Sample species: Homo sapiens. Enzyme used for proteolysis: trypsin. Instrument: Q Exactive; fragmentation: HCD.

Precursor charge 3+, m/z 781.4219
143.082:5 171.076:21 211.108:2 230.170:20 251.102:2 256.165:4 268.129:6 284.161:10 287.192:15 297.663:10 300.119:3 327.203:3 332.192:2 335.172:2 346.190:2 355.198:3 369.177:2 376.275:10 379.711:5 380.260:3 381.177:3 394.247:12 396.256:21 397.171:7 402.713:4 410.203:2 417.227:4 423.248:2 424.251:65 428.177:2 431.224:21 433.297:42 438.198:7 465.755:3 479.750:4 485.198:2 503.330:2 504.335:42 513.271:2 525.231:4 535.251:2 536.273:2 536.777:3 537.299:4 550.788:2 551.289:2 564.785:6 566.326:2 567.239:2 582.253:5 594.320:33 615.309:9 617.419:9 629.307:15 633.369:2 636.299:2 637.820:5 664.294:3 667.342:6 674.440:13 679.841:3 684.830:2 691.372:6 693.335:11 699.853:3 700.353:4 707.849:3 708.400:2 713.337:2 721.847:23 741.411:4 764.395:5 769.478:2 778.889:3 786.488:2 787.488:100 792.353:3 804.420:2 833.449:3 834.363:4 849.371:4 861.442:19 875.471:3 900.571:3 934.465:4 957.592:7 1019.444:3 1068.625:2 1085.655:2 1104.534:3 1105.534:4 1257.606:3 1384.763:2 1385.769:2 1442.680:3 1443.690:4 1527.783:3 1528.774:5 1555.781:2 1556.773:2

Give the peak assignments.
- 787.49: y6
- 424.25: b2
- 504.34: y3
- 433.30: y2
- 594.32: b4
- 721.85: b13++
- 171.08: internal P(+15.99)G
- 396.26: a2
- 431.22: b7++
- 230.17: intact tag
- 861.44: b7
- 287.19: b1
- 629.31: b11++
- 674.44: y5
- 394.25: y6++
- 693.34: b12++
- 284.16: internal GLP(+15.99)
- 297.66: b4++
- 376.28: y1
- 617.42: y4
- 957.59: y8
- 438.20: internal P(+15.99)GPP(+15.99)G
- 397.17: internal PP(+15.99)GE
- 268.13: internal P(+15.99)GP
- 691.37: b5
- 564.79: b10++
- 582.25: internal PP(+15.99)GEQG
- 1528.77: a14 isotope
- 143.08: internal P(+15.99)G-CO
- 525.23: internal PP(+15.99)GEQ
- 537.30: b3
- 741.41: y13++
- 1443.69: b13 isotope
- 479.75: b8++
- 402.71: b6++
- 355.20: internal P(+15.99)GLA
- 1442.68: b13
- 833.45: a7
- 1257.61: b11
- 300.12: internal P(+15.99)GE
- 536.78: b9++ isotope
- 900.57: y7
- 1527.78: a14
- 381.18: internal P(+15.99)GPP(+15.99)
- 1385.77: y12 isotope
- 211.11: internal PP(+15.99)
- 536.27: b9++
- 1556.77: b14 isotope
- 1384.76: y12
- 566.33: a4
- 535.25: internal P(+15.99)GPP(+15.99)GP
- 428.18: internal P(+15.99)GEQ
- 485.20: internal P(+15.99)GEQG
- 1068.63: y9-NH3
- 567.24: internal P(+15.99)GPP(+15.99)GE
- 804.42: b6
- 713.34: b13-NH3++
- 346.19: b5++
- 1085.66: y9
- 1555.78: b14

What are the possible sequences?
(+229.16)-GHP(+15.99)GPP(+15.99)GPP(+15.99)GEQGLP(+15.99)GLAGK(+229.16)
Conf.: highly likely, 90%
Runners-up: none close

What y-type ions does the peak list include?
y1, y2, y3, y4, y5, y6, y7, y8, y9, y12 and y13.

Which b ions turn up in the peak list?
b1, b2, b3, b4, b5, b6, b7, b8, b9, b10, b11, b12, b13 and b14.

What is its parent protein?
Collagen alpha-1(V) chain (COL5A1, P20908), residues 1015 to 1034.

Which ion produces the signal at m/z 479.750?
That peak, m/z 479.750, is b8++: the first 8 residues (GHPGPPGP), charge 2+.